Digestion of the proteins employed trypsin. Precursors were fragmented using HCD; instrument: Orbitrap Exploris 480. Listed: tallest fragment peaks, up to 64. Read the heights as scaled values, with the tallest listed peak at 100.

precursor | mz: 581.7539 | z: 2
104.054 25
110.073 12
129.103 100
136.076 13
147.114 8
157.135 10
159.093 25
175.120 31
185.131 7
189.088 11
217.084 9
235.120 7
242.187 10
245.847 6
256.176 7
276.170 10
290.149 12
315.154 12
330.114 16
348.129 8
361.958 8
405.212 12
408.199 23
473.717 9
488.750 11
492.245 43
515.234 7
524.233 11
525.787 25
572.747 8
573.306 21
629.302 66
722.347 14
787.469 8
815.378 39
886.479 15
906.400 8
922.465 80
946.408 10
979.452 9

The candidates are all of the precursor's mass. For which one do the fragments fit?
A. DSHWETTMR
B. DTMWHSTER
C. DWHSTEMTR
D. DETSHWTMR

B: DTMWHSTER. Matched ions (b and y): 2 for A, 12 for B, 3 for C and 2 for D.

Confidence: 99%
Fragment ions:
104.054 Imm-M
110.073 Imm-H
159.093 Imm-W
175.120 y(1)+
189.088 a(2)+
217.084 b(2)+
315.154 y(5)++
330.114 b(3)-H2O+
348.129 b(3)+
405.212 y(3)+
408.199 y(6)++
473.717 y(7)++
492.245 y(4)+
515.234 y(8)-H2O++
524.233 y(8)++
572.747 precursor-H2O++
629.302 y(5)+
815.378 y(6)+
946.408 y(7)+